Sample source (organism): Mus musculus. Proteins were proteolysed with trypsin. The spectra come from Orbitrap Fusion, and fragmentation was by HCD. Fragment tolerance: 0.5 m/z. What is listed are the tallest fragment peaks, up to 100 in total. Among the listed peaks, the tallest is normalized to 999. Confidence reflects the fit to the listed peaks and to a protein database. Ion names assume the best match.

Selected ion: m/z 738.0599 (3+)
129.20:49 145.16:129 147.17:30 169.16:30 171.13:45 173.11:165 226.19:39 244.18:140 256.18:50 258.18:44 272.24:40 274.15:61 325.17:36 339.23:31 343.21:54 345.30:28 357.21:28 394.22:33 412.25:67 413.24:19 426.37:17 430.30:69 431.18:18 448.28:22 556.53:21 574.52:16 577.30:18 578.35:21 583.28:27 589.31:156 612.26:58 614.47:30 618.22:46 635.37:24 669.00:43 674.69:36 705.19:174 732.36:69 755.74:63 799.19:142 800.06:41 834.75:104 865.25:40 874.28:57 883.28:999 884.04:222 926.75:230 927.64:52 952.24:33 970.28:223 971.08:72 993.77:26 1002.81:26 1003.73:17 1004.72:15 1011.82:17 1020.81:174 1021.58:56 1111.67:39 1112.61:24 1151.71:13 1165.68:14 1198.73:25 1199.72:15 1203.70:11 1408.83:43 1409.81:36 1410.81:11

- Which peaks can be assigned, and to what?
  883.28 (y17++); 926.75 (y18++); 970.28 (y19++); 1020.81 (y20++); 705.19 (y13++); 173.11 (b2); 589.31 (y17+++); 799.19 (y15++); 244.18 (y2); 145.16 (a2); 834.75 (y16++); 430.30 (b5-H2O); 755.74 (y14++); 274.15 (b3); 343.21 (b4-H2O); 256.18 (b3-H2O); 129.20 (y1-H2O); 1408.83 (y13); 226.19 (y2-H2O); 1111.67 (y10); 1409.81 (y13 13C); 614.47 (y6); 147.17 (y1); 345.30 (y3); 1112.61 (y10 13C); 448.28 (b5); 431.18 (b5-H2O 13C)

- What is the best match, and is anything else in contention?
  TATSSPASTPLSPMRLPATTPK [99%]